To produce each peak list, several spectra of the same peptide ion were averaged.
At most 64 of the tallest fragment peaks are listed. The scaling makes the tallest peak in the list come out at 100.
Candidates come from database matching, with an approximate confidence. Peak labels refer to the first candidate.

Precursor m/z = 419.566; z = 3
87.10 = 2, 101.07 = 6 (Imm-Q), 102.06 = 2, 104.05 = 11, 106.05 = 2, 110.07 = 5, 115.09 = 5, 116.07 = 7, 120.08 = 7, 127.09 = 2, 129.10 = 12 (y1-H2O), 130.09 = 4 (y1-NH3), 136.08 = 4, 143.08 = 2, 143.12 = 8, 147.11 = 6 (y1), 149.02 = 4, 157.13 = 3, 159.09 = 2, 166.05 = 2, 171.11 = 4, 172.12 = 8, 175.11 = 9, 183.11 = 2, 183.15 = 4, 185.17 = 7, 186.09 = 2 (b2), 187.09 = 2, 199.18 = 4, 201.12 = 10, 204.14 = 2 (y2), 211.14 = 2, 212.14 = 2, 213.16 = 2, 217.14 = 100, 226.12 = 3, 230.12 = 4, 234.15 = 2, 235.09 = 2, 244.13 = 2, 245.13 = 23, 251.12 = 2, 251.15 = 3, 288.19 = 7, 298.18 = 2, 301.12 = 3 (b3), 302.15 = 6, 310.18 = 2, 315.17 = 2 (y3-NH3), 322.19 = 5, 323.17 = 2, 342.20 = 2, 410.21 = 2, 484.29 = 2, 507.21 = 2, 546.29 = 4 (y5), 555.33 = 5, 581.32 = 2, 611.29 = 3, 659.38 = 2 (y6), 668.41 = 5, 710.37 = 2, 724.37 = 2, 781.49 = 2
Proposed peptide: GQDIIALDVQGK, probability 0.90
Formula: C54H93N15O19; Monoisotopic mass: 1255.6772 Da; Intensity explained: 12%; From protein: Ribosomal silencing factor RsfS (rsfS, P0AAT6); Protein positions: 19-30

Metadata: Sample species: Escherichia coli. Fragmentation: HCD.